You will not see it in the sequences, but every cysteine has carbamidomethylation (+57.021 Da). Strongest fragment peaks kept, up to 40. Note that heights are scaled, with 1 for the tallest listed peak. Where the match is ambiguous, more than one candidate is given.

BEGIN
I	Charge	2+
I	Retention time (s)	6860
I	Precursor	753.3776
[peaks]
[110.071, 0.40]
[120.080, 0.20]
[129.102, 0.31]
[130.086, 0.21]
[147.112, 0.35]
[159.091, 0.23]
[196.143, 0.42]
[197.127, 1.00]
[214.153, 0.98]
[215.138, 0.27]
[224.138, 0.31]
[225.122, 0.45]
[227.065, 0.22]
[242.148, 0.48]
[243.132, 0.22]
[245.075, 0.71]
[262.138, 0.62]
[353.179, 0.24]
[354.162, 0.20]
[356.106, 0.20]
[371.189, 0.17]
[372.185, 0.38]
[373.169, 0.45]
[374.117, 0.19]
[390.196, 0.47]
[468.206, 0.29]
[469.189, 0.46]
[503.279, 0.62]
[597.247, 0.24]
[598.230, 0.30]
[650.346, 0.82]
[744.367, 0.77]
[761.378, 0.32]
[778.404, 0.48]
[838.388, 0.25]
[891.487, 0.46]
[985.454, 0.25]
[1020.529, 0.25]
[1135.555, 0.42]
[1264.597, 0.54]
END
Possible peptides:
#1 QLEDELQFLQDK (0.99)
Mods: none | Formula: C66H104N16O24 | Precursor mass error: -0.2 ppm | Explained intensity: 87% | Source protein: Periplakin (PPL, A0A671V0I1) | Residues whose order the peaks leave open: Q1-L2
Assignments: 147.112: y1 | 262.138: y2 | 390.196: y3 | 503.279: y4 | 650.346: y5 | 778.404: y6 | 891.487: y7 | 1020.529: y8 | 1135.555: y9 | 1264.597: y10 | 242.148: b2 | 371.189: b3 | 129.102: y1-H2O | 130.086: y1-NH3 | 372.185: y3-H2O | 373.169: y3-NH3 | 761.378: y6-NH3 | 224.138: b2-H2O | 225.122: b2-NH3 | 353.179: b3-H2O | 354.162: b3-NH3 | 468.206: b4-H2O | 469.189: b4-NH3 | 597.247: b5-H2O | 598.230: b5-NH3 | 838.388: b7-H2O | 985.454: b8-H2O | 214.153: a2 | 744.367: precursor-H2O^2 | 215.138: int LE-CO | 227.065: int ED-H2O | 243.132: int LE | 245.075: int ED | 356.106: int EDE-H2O | 374.117: int EDE | 120.080: F immonium

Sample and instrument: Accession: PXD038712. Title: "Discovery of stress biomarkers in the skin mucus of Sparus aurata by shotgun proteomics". Sample species: Sparus aurata. The sample: material: skin mucus; treatment: hypoxia. Digested with trypsin. The spectra were recorded on Q Exactive.